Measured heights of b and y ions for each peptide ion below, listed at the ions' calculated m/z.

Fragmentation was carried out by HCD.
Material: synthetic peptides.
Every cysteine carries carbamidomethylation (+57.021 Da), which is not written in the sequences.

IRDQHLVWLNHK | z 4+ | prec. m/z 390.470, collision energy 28
	[142.589 47] y2++
	[147.113 124] y1
	[199.611 16] y3++
	[256.153 55] y4++
	[270.192 39] b2
	[284.172 216] y2
	[325.672 633] b5++
	[349.193 84] y5++
	[349.535 58] y8+++
	[350.194 64] b8+++
	[382.214 999] b6++
	[385.219 880] b3
	[392.221 45] y9+++
	[398.215 664] y3
	[398.727 98] y6++
	[431.748 793] b7++
	[455.269 66] y7++
	[471.590 35] b11+++
	[482.597 31] y11+++
	[511.299 464] y4
	[513.278 266] b4
	[523.798 40] y8++
	[524.788 280] b8++
	[581.330 90] b9++
	[638.352 19] b10++
	[650.337 495] b5
	[697.378 295] y5
	[763.421 123] b6
	[796.446 38] y6
	[862.489 251] b7
	[1048.569 14] b8

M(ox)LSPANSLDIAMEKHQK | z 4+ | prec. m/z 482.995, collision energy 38
	[147.113 999] y1
	[261.127 655] b2
	[275.171 105] y2
	[348.159 357] b3
	[400.708 96] y6++
	[412.230 507] y3
	[436.226 253] y7++
	[445.212 170] b4
	[492.768 103] y8++
	[516.249 93] b5
	[540.325 162] y4
	[669.368 91] y5
	[791.406 62] y14++
	[800.408 294] y6
	[871.445 271] y7

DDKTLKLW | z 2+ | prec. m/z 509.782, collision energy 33
	[205.097 999] y1
	[231.061 94] b2
	[318.181 415] y2
	[351.195 33] b6++
	[359.156 159] b3
	[394.755 357] y6++
	[407.737 237] b7++
	[446.276 183] y3
	[452.269 524] y7++
	[460.204 181] b4
	[559.360 138] y4
	[573.288 227] b5
	[660.408 256] y5
	[701.383 149] b6
	[788.503 57] y6
	[814.467 250] b7
	[903.530 15] y7

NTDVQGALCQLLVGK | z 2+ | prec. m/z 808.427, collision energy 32
	[147.113 88] y1
	[204.134 578] y2
	[216.098 999] b2
	[303.203 336] y3
	[331.125 754] b3
	[416.287 274] y4
	[430.193 224] b4
	[529.371 138] y5
	[558.252 41] b5
	[615.273 16] b6
	[657.429 87] y6
	[686.310 42] b7
	[799.394 43] b8
	[817.460 253] y7
	[930.544 251] y8
	[1001.581 131] y9
	[1058.603 670] y10
	[1087.484 33] b10
	[1186.661 322] y11
	[1200.568 28] b11
	[1285.730 106] y12
	[1400.757 91] y13

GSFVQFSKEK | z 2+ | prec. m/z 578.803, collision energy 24
	[145.061 50] b2
	[147.113 189] y1
	[276.155 146] y2
	[292.129 374] b3
	[383.708 43] y6++
	[391.198 374] b4
	[404.250 98] y3
	[433.243 294] y7++
	[491.282 282] y4
	[506.777 748] y8++
	[519.256 95] b5
	[550.293 201] y9++
	[638.351 653] y5
	[666.325 95] b6
	[753.357 44] b7
	[766.409 999] y6
	[865.478 451] y7
	[881.452 41] b8
	[1010.494 182] b9
	[1012.546 97] y8

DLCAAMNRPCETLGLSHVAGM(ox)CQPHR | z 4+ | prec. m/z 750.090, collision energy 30
	[175.119 220] y1
	[229.118 296] b2
	[389.149 319] b3
	[409.231 122] y3
	[460.186 64] b4
	[531.223 40] b5
	[604.774 147] y10++
	[648.290 42] y11++
	[689.317 155] y18+++
	[733.343 145] y13++
	[741.351 230] y19+++
	[779.365 199] y20+++
	[789.885 45] y14++
	[823.045 381] y21+++
	[846.724 999] y22+++
	[870.403 962] y23+++
	[901.377 257] y7
	[923.747 830] y24+++
	[972.414 389] y8
	[1033.472 134] y18++
	[1071.482 132] y9

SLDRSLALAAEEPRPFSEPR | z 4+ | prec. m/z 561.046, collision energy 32
	[175.119 205] y1
	[201.123 168] b2
	[272.172 538] y2
	[366.687 32] y6++
	[372.206 45] b7++
	[428.748 37] b8++
	[464.267 48] b9++
	[472.251 54] b4
	[493.264 531] y8++
	[500.260 50] y13+++
	[557.786 224] y9++
	[559.283 74] b5
	[585.313 35] b16+++
	[614.323 52] b17+++
	[622.307 474] y10++
	[657.826 831] y11++
	[672.367 158] b6
	[681.020 216] y18+++
	[693.344 999] y12++
	[732.367 63] y6
	[743.405 686] b7
	[749.886 236] y13++
	[755.405 49] b14++
	[785.405 182] y14++
	[856.489 257] b8
	[885.463 51] y16++
	[927.526 54] b9

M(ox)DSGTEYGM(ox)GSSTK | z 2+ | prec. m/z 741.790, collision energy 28
	[147.113 145] y1
	[263.070 999] b2
	[350.102 207] b3
	[407.123 211] b4
	[508.171 204] b5
	[637.213 271] b6
	[683.303 884] y7
	[846.366 887] y8
	[975.409 486] y9
	[1076.456 238] y10
	[1133.478 472] y11
	[1220.510 599] y12

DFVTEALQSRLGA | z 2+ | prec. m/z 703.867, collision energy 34
	[147.076 35] y2
	[260.160 52] y3
	[263.103 999] b2
	[362.171 224] b3
	[372.722 7] y7++
	[416.262 117] y4
	[463.219 105] b4
	[503.294 404] y5
	[592.261 30] b5
	[631.352 489] y6
	[663.298 82] b6
	[744.436 539] y7
	[776.383 23] b7
	[815.473 710] y8
	[944.516 413] y9
	[1045.564 909] y10
	[1144.632 149] y11
	[1147.574 70] b10
	[1260.658 6] b11

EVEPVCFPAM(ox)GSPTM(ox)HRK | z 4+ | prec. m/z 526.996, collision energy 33
	[147.113 91] y1
	[229.118 104] b2
	[303.214 37] y2
	[358.161 160] b3
	[393.208 119] y6++
	[415.534 345] y11+++
	[436.724 53] y7++
	[440.273 65] y3
	[464.557 50] y12+++
	[465.235 220] y8++
	[538.752 296] y9++
	[554.282 178] b5
	[574.271 310] y10++
	[583.274 94] y15+++
	[587.308 80] y4
	[622.797 999] y11++
	[659.311 30] y17+++
	[688.356 43] y5
	[696.332 183] y12++
	[714.313 180] b6
	[776.347 151] y13++
	[785.409 222] y6
	[861.381 52] b7
	[872.441 51] y7
	[929.462 117] y8

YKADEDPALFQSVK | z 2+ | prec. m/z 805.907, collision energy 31
	[147.113 360] y1
	[292.166 557] b2
	[333.213 175] y3
	[363.203 214] b3
	[461.272 119] y4
	[478.230 120] b4
	[607.272 116] b5
	[608.340 220] y5
	[721.424 128] y6
	[722.299 350] b6
	[724.375 349] y13++
	[889.514 999] y8
	[1003.473 153] b9
	[1004.541 250] y9
	[1133.584 161] y10
	[1248.611 269] y11
	[1319.648 890] y12

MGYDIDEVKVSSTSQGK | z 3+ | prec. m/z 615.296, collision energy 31
	[147.113 274] y1
	[189.069 422] b2
	[204.134 318] y2
	[332.193 72] y3
	[352.133 138] b3
	[419.225 112] y4
	[461.254 158] y9++
	[467.159 105] b4
	[510.788 54] y10++
	[520.273 123] y5
	[575.309 66] y11++
	[607.305 392] y6
	[632.823 212] y12++
	[689.365 390] y13++
	[694.337 593] y7
	[746.878 539] y14++
	[793.405 548] y8
	[828.410 340] y15++
	[856.921 999] y16++
	[921.500 320] y9
	[1264.638 140] y12